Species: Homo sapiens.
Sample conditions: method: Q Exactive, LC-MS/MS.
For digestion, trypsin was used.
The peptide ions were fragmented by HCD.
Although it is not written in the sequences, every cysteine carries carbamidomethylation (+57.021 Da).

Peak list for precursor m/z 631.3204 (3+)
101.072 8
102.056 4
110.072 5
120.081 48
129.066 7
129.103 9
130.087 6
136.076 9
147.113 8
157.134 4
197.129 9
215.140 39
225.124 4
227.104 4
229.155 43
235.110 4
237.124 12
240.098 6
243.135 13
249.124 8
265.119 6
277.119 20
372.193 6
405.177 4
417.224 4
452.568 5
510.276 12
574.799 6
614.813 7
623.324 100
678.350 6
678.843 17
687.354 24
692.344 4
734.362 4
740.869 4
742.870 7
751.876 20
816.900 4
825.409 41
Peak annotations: immonium Q at 101.072 | a(1) at 102.056 | immonium F at 120.081 | a(2) at 215.140 | b(2)-H2O at 225.124 | int(PE) at 227.104 | b(2) at 243.135 | int(FE-CO) at 249.124 | int(FE) at 277.119 | b(3)-H2O at 372.193 | int(FEQ) at 405.177 | y(7) 2+ at 417.224 | y(9) 2+ at 510.276 | y(10) 2+ at 574.799 | y(11)-NH3 2+ at 614.813 | y(11) 2+ at 623.324 | y(12)-H2O 2+ at 678.350 | y(12)-NH3 2+ at 678.843 | y(12) 2+ at 687.354 | y(13)-H2O 2+ at 742.870 | y(13) 2+ at 751.876 | y(14)-NH3 2+ at 816.900 | y(14) 2+ at 825.409
First choice: EIFEQPESVVNTMRGR
Match confidence: secure
Molecular formula: C80H130N24O27S
Mass error: +7.2 ppm
Explained intensity: 74%
Bond coverage: 7 of 15
From protein: Glutamine--fructose-6-phosphate aminotransferase [isomerizing] 1 (GFPT1, Q06210)
Taxon: Homo sapiens
Neutral mass: 1890.939 Da
Stretches of unproven order: E1-I2, S8-V9, V10-R16